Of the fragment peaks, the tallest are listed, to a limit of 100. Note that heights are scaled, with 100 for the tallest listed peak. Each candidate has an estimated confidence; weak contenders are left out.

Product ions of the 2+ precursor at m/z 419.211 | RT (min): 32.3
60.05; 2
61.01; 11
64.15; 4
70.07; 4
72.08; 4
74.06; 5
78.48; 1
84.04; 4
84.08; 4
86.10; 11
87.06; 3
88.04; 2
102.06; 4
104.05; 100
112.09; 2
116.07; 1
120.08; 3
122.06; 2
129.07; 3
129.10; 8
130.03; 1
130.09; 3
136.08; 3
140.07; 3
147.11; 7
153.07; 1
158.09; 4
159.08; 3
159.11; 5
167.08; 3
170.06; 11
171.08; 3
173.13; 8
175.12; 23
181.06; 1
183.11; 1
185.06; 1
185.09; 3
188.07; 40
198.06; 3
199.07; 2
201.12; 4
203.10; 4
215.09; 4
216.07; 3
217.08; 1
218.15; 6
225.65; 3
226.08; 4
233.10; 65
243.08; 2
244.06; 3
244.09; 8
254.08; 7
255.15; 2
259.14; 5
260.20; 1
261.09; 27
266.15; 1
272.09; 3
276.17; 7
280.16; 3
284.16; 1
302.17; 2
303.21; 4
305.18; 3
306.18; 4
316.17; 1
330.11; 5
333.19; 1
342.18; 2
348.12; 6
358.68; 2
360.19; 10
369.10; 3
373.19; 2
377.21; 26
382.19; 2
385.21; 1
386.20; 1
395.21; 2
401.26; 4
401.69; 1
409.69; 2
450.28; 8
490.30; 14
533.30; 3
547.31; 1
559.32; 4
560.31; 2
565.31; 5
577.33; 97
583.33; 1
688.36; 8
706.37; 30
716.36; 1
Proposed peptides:
1. MESITTR, almost certain
Modifications: none | Formula: C33H60N10O13S | Explained intensity: 67% | Bonds covered: 6 of 6 | Protein: Putative nitroreductase family protein (PBR_1659, D8DVQ1) | Protein's organism: Segatella baroniae | Precursor neutral mass: 836.407 Da | Order taken from the database: none
What each peak is: imm. S at 60.05; imm. T at 74.06; imm. E-H2O at 84.04; imm. L/I at 86.10; imm. E at 102.06; imm. M at 104.05; imm. R-NH3 at 112.09; y1-NH3 at 158.09; internal-SI-CO at 173.13; y1 at 175.12; internal-SI-H2O at 183.11; internal-TT-H2O at 185.09; internal-ES-H2O at 199.07; internal-SI at 201.12; internal-TT at 203.10; internal-ES at 217.08; a2 at 233.10; b2-H2O at 243.08; y2-NH3 at 259.14; b2 at 261.09; y2 at 276.17; y5-H2O 2+ at 280.16; internal-SIT-H2O at 284.16; internal-SIT at 302.17; b3-H2O at 330.11; b3 at 348.12; y3-NH3 at 360.19; y3 at 377.21; y4 at 490.30; y5-H2O at 559.32; y5 at 577.33; y6-H2O at 688.36; y6 at 706.37

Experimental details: The sample comes from Segatella baroniae B14. Recorded for this sample: strain: B14; material: cells; medium: M2-B. The protease here was trypsin. Setup: Q Exactive HF, HCD.